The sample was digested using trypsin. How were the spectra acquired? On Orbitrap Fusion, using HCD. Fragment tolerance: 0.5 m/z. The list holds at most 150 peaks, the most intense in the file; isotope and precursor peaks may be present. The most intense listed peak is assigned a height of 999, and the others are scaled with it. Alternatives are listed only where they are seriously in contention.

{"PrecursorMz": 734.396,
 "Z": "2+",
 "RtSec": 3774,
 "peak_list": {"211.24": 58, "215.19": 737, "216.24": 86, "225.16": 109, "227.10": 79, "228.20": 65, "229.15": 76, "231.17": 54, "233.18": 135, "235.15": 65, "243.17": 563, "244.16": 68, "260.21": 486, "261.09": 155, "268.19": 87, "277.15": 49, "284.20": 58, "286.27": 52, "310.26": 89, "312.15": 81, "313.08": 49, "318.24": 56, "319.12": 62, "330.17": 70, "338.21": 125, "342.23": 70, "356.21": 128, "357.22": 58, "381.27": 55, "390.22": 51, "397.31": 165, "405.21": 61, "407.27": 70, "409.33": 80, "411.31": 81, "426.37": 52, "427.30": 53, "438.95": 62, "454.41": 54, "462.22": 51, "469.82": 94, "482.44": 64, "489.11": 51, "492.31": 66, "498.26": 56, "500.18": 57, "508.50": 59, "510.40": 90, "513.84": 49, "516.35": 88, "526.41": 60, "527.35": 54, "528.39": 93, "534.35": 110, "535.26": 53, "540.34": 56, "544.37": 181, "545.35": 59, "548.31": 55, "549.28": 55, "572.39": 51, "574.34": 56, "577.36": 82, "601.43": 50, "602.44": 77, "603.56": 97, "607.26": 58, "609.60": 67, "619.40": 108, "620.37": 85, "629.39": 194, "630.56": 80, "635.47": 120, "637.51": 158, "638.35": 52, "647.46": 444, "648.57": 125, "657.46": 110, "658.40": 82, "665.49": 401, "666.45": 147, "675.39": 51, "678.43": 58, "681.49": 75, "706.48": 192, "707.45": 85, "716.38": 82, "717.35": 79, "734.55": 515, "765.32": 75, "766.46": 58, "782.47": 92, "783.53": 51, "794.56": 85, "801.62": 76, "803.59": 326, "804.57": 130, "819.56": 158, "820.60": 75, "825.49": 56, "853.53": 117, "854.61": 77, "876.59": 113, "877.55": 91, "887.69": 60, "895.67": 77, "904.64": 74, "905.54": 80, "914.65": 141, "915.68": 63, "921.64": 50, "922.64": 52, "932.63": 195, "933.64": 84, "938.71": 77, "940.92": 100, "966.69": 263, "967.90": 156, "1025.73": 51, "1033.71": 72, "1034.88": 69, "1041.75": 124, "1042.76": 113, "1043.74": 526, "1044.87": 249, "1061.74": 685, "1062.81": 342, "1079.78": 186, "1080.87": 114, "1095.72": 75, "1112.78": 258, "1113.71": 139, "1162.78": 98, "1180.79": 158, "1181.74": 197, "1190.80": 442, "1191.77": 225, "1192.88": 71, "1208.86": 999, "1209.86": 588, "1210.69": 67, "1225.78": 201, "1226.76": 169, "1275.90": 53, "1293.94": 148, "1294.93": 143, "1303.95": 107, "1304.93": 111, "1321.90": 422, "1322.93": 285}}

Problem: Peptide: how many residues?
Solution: Residue count: 13.

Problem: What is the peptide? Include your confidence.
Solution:
#1 ELLATHPGLEFLQ (confidence 99%)

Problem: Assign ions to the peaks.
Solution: 260.21 = y2, 407.27 = y3, 706.48 = y6, 803.59 = y7, 1041.75 = y9, 1112.78 = y10, 1225.78 = y11, 243.17 = b2, 356.21 = b3, 427.30 = b4, 528.39 = b5, 665.49 = b6, 819.56 = b8, 932.63 = b9, 1061.74 = b10, 1208.86 = b11, 1321.90 = b12, 922.64 = y8-H2O, 1095.72 = y10-NH3, 225.16 = b2-H2O, 338.21 = b3-H2O, 409.33 = b4-H2O, 510.40 = b5-H2O, 647.46 = b6-H2O, 801.62 = b8-H2O, 914.65 = b9-H2O, 1043.74 = b10-H2O, 1190.80 = b11-H2O, 215.19 = a2, 648.57 = b6-H2O iso1, 666.45 = b6 iso1, 707.45 = y6 iso1, 804.57 = y7 iso1, 820.60 = b8 iso1, 915.68 = b9-H2O iso1, 933.64 = b9 iso1, 1044.87 = b10-H2O iso1, 1062.81 = b10 iso1, 1113.71 = y10 iso1, 1191.77 = b11-H2O iso1, 1209.86 = b11 iso1, 1226.76 = y11 iso1, 1322.93 = b12 iso1

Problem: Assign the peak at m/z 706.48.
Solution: That peak, m/z 706.48, is y6: the last 6 residues (GLEFLQ), charge 1+.

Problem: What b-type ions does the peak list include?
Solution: b2, b3, b4, b5, b6, b8, b9, b10, b11 and b12.

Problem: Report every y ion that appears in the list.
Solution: y2, y3, y6, y7, y9, y10 and y11.